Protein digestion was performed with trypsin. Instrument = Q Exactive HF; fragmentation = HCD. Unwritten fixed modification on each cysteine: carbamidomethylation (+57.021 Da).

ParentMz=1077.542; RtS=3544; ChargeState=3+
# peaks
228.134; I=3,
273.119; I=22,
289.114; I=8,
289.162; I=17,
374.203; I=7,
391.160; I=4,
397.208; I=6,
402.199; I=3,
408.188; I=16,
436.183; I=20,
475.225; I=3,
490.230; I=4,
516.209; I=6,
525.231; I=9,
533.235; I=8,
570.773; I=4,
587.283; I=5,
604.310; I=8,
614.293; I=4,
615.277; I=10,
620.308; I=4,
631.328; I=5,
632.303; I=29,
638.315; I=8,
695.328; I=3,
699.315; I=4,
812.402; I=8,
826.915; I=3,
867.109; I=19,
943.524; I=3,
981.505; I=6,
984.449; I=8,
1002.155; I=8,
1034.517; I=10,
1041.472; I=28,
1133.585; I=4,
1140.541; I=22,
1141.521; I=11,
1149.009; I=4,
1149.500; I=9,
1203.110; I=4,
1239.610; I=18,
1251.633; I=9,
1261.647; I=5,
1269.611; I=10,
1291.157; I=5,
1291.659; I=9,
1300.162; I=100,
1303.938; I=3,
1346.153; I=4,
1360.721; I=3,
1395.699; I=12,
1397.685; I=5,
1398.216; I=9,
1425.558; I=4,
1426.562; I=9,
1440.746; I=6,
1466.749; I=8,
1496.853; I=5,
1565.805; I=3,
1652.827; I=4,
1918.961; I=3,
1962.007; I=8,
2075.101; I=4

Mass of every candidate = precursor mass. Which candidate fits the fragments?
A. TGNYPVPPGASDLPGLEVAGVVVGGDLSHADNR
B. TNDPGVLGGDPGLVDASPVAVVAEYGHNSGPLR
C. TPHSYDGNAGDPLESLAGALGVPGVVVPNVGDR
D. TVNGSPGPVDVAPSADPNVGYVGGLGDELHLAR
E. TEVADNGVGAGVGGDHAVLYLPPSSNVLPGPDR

TGNYPVPPGASDLPGLEVAGVVVGGDLSHADNR, option A.

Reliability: 99%
Marked peaks:
| m/z | ion |
|---|---|
| 1300.16 | y_27++ |
| 632.30 | b_6 |
| 1041.47 | y_10 |
| 1140.54 | y_11 |
| 273.12 | b_3 |
| 436.18 | b_4 |
| 1239.61 | y_12 |
| 289.16 | y_2 |
| 408.19 | a_4 |
| 1395.70 | y_14 |
| 615.28 | b_6-NH3 |
| 1269.61 | b_13 |
| 525.23 | int PPGASD |
| 1398.22 | y_29++ |
| 1251.63 | y_26++ |
| 1291.66 | y_27-H2O++ 13C |
| 604.31 | a_6 |
| 812.40 | y_7 |
| 984.45 | y_9 |
| 1962.01 | y_20 |
| 533.24 | b_5 |
| 981.51 | y_20++ |
| 516.21 | b_5-NH3 |
| 397.21 | int PGLE |
| 1291.16 | y_27-H2O++ |
| 620.31 | y_12++ |
| 1203.11 | y_25++ |
| 2075.10 | y_21 |
| 699.32 | y_6 |
| 614.29 | b_6-H2O |
| 570.77 | y_11++ |
| 228.13 | int VAG |
| 475.23 | y_4 |
| 1565.81 | y_16 |